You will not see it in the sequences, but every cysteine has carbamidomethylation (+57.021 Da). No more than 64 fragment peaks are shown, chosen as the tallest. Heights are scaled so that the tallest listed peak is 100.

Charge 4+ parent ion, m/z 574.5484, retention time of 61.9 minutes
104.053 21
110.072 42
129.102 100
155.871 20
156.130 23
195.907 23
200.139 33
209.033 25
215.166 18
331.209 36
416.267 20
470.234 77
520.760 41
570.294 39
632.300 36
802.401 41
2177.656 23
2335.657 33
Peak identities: 331.209 is y3, 632.300 is y6, 802.401 is y8, 470.234 is y9^2, 520.760 is y10^2, 570.294 is y11^2, 104.053 is imm. M, 110.072 is imm. H
Peptide: IKPDGSSLMNIVTHGIGEN(deam)GVR, 90%
Mods: deamidation on N19
Elemental formula: C97H163N29O33S
Precursor mass error: -1.9 ppm
Bond coverage: 6 of 21

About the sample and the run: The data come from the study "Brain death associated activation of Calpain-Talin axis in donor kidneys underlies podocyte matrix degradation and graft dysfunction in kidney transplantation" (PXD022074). The biological source of the sample is Homo sapiens. Cleavage enzyme: trypsin. The instrument in this experiment was Q Exactive HF.